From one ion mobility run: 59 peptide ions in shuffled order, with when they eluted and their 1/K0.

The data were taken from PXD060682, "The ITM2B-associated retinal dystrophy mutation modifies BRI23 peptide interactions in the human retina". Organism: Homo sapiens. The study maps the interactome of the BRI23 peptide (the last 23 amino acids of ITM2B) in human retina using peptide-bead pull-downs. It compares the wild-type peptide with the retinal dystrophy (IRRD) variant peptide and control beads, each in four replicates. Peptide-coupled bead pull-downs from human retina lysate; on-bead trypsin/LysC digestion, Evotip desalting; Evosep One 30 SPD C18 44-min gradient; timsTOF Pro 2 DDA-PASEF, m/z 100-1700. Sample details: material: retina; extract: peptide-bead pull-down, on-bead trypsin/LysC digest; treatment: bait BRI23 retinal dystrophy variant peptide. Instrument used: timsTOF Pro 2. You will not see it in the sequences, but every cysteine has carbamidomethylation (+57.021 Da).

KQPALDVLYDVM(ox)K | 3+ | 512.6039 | 36.7 min | 0.816
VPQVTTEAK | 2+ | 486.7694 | 9.2 min | 0.826
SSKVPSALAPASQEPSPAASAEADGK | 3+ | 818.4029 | 17.3 min | 0.974
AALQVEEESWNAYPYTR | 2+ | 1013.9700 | 31.7 min | 1.208
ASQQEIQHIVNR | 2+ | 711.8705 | 14.3 min | 1.020
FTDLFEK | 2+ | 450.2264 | 25.5 min | 0.790
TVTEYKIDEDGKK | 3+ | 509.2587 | 9.5 min | 0.768
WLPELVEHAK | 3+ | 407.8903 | 28.9 min | 0.767
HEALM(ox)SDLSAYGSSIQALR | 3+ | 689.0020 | 35.3 min | 0.991
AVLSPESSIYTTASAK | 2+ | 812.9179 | 24.4 min | 1.073
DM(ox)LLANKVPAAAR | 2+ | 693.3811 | 17.7 min | 1.002
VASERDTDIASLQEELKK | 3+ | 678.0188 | 24.5 min | 0.958
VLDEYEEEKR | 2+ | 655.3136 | 10.3 min | 0.978
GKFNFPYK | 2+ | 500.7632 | 20.0 min | 0.824
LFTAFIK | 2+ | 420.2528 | 32.2 min | 0.771
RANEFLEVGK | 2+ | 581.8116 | 16.6 min | 0.913
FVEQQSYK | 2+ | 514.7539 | 9.4 min | 0.839
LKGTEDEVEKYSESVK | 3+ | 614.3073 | 15.9 min | 0.907
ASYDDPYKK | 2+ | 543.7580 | 8.2 min | 0.882
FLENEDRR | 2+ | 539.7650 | 8.3 min | 0.872
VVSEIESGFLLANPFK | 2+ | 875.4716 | 42.0 min | 1.204
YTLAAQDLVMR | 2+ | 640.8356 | 30.9 min | 0.967
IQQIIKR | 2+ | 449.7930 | 9.0 min | 0.788
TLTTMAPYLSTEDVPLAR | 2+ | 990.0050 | 36.5 min | 1.187
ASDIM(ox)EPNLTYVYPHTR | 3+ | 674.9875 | 30.9 min | 0.944
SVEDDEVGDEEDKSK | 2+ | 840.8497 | 7.9 min | 1.030
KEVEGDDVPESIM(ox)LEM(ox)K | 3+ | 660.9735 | 33.0 min | 0.940
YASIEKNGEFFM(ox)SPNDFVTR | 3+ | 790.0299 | 35.4 min | 0.938
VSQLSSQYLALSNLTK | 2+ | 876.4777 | 35.1 min | 1.122
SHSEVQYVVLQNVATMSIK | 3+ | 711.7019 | 36.6 min | 0.976
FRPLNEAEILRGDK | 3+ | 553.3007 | 24.3 min | 0.875
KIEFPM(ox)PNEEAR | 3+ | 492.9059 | 24.8 min | 0.806
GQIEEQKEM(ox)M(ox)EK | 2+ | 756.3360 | 10.5 min | 1.045
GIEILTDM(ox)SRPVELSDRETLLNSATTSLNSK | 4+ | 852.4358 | 37.7 min | 1.068
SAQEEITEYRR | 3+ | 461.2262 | 12.3 min | 0.767
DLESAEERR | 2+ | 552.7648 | 7.7 min | 0.885
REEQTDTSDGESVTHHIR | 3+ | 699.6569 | 7.8 min | 0.945
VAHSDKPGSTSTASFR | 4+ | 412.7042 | 7.4 min | 0.782
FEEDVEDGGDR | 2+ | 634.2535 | 10.8 min | 0.912
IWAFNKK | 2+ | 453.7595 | 17.2 min | 0.818
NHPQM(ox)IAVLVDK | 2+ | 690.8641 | 26.6 min | 1.008
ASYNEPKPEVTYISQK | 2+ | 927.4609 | 17.5 min | 1.148
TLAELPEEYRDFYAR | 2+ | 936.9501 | 33.0 min | 1.215
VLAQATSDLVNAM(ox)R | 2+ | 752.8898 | 31.8 min | 1.020
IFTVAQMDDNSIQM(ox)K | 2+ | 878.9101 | 27.7 min | 1.106
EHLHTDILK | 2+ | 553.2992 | 10.9 min | 0.906
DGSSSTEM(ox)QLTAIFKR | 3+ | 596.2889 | 34.9 min | 0.849
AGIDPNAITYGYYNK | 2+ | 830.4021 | 29.3 min | 1.073
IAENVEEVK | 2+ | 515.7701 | 11.2 min | 0.848
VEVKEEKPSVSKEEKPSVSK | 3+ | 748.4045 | 7.6 min | 0.913
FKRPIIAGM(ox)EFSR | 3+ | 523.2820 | 24.9 min | 0.838
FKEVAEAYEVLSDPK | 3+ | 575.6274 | 29.7 min | 0.905
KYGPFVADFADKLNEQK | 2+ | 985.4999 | 30.8 min | 1.185
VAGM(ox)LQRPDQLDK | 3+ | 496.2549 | 17.0 min | 0.758
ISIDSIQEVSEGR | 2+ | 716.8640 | 28.8 min | 0.997
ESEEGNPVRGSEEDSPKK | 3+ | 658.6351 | 6.3 min | 0.841
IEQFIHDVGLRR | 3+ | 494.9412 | 21.7 min | 0.782
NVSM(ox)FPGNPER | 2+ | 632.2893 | 21.1 min | 0.922
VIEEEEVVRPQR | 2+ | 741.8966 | 13.9 min | 1.039